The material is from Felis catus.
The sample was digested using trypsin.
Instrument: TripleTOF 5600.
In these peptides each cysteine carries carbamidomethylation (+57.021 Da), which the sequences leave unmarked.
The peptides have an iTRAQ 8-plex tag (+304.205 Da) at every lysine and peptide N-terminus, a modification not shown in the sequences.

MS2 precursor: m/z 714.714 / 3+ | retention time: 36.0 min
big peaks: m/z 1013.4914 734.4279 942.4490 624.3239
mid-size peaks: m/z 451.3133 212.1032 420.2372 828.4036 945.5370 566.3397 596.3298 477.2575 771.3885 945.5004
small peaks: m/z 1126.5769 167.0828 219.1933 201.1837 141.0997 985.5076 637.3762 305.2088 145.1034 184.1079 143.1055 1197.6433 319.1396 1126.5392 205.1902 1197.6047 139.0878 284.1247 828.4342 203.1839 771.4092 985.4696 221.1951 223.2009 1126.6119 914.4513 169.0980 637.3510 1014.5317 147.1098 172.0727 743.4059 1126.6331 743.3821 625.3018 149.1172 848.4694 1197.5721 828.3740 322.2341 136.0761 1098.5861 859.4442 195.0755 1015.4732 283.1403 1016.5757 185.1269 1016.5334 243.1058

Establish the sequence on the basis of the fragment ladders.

The precursor is at m/z 714.714, its charge is 3+, and its neutral mass is 2141.120 Da.

Stepping through the y ions from the C-terminus, beginning from water plus a proton (19.018):
y1 451.3133: +432.2955 = K(+304.21)
y2 566.3397: +115.0264 = D
y3 637.3762: +71.0365 = A
y4 734.4279: +97.0517 = P
y5 848.4694: +114.0415 = N
y6 945.5370: +97.0676 = P
Whole peptide (MH+) minus the last y ion: 1196.59 = an open gap

b ions, from the N-terminus, starting at a proton (1.007):
b1 420.2372: +419.2299 = D with the terminal +304.21
b2 477.2575: +57.0203 = G
b3 624.3239: +147.0664 = F
b4 771.3885: +147.0646 = F
b5 828.4036: +57.0151 = G
b6 942.4490: +114.0454 = N
b7 1013.4914: +71.0424 = A
b8 1126.5769: +113.0855 = L/I
b9 1197.6047: +71.0278 = A

The matched peptide is DGFFGNALAPNPADK, calculated mass 2141.137 Da. The masses do not tell L from I, so that choice is not read from the ladders.

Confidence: 0.99
Fragment matches:
451.3133	y1 +K
566.3397	y2 +D
637.3762	y3 +A
734.4279	y4 +P
848.4694	y5 +N
945.5370	y6 +P
420.2372	b1 +D
477.2575	b2 +G
624.3239	b3 +F
771.3885	b4 +F
828.4036	b5 +G
942.4490	b6 +N
1013.4914	b7 +A
1126.5769	b8 +L
1197.6047	b9 +A
596.3298	a3
1098.5861	a8
184.1079	internal-PN-CO
185.1269	internal-AL
212.1032	internal-PN
243.1058	internal-GNA
319.1396	internal-FGN
305.2088	intact tag